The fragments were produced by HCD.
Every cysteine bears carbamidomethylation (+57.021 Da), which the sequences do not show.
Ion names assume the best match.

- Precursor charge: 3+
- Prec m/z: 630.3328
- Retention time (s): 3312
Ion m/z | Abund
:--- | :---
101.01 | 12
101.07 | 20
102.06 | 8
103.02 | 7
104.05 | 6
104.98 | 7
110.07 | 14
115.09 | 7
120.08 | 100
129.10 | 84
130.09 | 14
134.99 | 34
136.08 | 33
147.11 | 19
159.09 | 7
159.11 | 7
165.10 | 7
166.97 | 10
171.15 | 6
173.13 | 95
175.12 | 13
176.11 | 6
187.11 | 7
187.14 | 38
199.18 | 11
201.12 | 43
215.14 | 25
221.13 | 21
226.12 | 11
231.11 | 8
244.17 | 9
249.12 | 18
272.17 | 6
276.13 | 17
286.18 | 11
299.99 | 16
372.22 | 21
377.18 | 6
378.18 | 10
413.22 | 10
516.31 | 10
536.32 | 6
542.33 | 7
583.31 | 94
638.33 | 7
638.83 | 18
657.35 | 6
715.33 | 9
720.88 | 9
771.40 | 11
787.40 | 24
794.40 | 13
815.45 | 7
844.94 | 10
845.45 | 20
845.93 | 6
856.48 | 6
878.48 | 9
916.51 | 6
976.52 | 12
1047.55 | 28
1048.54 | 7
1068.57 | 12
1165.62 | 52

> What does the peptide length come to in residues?
The peptide has 17 residues.

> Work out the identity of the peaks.
101.07 immonium Q, 120.08 immonium F, 129.10 y1-H2O, 130.09 y1-NH3, 147.11 y1, 173.13 a2, 201.12 b2, 221.13 int(FT-CO), 226.12 int(QP), 231.11 int(FT-H2O), 249.12 int(FT), 276.13 int(FQ), 372.22 y3, 377.18 int(TFQ), 542.33 y5, 583.31 y11^2, 638.33 y12-H2O^2, 638.83 y12-NH3^2, 657.35 y6, 720.88 y13^2, 771.40 y14^2, 844.94 y15^2, 856.48 y8, 1068.57 y10, 1165.62 y11

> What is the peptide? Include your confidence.
SLFTFQPPDAKDGLPQK
ID confidence: confident